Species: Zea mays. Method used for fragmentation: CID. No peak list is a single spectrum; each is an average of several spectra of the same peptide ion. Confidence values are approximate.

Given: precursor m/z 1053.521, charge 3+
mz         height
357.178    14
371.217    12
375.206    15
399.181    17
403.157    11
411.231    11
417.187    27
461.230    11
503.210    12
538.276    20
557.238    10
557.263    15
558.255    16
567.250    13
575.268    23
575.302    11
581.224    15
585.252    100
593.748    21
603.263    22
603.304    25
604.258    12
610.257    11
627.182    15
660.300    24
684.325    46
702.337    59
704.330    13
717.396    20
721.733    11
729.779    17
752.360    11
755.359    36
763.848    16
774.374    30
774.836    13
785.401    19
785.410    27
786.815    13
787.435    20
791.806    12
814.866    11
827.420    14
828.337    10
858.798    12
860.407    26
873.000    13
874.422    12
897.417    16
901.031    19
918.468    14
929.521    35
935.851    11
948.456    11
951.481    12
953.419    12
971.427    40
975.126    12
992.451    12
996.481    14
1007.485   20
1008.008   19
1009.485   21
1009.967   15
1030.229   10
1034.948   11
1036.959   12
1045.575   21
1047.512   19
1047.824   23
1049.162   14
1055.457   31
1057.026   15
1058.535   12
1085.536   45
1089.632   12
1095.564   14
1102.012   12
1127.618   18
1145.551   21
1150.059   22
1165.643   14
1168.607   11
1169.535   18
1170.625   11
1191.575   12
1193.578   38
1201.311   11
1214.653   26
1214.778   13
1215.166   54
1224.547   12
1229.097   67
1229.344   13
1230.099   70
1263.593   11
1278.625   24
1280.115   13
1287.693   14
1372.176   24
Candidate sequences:
* SIDTWVASEGVDSVAEAESVVLESLSSHVR, probability 90%
Mods: none
Chemical formula: C135H216N36O51
Calculated mass: 3157.5415 Da
Intensity explained: 39%
Order not shown by the fragments: S1-D3, D12-E23, S24-S27, H28-R30
Peaks accounted for:
* 399.18 = b4-H2O+
* 403.16 = int DTW
* 411.23 = y3+
* 417.19 = b4+
* 575.27 = a5+
* 585.25 = b5-H2O+
* 603.26 = b5+
* 604.26 = b5+ isotope
* 684.33 = b6-H2O+
* 702.34 = b6+
* 755.36 = b7-H2O+
* 785.41 = y7+
* 860.41 = b8+
* 897.42 = y8-NH3+
* 948.46 = y27+++
* 971.43 = b9-H2O+
* 1007.49 = y19++
* 1047.51 = p-H2O+++
* 1047.82 = p-NH3+++
* 1057.03 = y20++
* 1085.54 = y21++
* 1145.55 = b11+
* 1150.06 = y22++
* 1193.58 = y23++
* 1229.10 = y24++
* 1278.63 = y25++